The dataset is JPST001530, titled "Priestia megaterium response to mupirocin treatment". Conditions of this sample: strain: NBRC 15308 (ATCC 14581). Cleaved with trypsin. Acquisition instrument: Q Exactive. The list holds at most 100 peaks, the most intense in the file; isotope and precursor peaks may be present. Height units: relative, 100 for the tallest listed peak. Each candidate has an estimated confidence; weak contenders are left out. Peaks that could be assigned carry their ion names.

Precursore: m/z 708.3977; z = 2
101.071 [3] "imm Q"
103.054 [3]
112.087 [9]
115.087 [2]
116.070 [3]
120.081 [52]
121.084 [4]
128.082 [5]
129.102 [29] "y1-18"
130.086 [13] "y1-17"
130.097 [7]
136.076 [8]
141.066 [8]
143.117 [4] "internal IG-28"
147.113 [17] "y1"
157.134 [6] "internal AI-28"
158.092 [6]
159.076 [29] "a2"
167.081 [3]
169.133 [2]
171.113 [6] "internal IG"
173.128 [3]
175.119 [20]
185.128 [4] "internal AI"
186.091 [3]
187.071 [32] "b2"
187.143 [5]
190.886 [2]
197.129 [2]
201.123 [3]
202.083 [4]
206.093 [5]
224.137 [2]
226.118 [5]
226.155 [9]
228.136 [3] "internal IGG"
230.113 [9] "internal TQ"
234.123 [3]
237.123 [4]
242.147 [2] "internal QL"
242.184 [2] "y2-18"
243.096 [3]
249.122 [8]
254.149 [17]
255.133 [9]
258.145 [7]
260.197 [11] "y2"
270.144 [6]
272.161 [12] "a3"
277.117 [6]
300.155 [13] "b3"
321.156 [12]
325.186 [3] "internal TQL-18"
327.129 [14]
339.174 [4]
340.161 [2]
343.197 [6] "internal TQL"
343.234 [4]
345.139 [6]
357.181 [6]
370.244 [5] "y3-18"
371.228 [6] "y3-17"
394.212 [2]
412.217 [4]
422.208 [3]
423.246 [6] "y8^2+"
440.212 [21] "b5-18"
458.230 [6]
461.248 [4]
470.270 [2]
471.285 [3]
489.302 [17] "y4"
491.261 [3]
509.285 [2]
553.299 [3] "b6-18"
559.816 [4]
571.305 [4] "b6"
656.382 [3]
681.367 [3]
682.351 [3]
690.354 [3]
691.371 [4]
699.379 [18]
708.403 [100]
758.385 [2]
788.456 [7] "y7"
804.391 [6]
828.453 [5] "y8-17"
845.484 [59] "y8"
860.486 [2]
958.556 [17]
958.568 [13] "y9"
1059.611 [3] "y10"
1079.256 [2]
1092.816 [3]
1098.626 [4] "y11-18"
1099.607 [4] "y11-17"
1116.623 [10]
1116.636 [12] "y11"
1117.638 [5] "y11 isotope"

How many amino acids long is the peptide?
The peptide is 14 residues long.

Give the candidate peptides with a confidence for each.
DAIGTIGGNKTQLK (secure)

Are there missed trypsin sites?
1 (after K10).

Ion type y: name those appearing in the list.
y1, y2, y4, y7, y8, y9, y10 and y11.